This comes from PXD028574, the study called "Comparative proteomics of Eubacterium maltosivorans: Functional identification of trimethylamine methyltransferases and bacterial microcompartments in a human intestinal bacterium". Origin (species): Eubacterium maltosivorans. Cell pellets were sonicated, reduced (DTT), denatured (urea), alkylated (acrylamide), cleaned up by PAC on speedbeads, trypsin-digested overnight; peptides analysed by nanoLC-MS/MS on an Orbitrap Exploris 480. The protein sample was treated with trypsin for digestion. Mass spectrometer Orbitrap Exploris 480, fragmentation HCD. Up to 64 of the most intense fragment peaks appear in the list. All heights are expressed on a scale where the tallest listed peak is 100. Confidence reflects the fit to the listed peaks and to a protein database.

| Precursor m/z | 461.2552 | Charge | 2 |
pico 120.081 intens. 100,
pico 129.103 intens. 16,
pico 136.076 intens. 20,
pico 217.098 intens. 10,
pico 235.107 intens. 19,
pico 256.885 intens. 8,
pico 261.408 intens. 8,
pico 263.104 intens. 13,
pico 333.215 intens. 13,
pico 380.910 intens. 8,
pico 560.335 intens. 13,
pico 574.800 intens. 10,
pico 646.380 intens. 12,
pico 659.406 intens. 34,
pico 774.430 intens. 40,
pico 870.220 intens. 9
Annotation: y3 (333.215), y5 (560.335), y6 (659.406), y7 (774.430), b2 (263.104), y1-H2O (129.103), a2 (235.107), imm(F) (120.081)
Best candidate: FDVNLSVK (0.99)
Monoisotopic mass: 920.4967 Da; Bonds covered: 4 of 7; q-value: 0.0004; From protein: Aspartyl/glutamyl-tRNA(Asn/Gln) amidotransferase subunit B (gatB, A0A4P9CBZ1); Residues: 192-199; Protein's organism: Eubacterium maltosivorans; Observed mass: 920.496 Da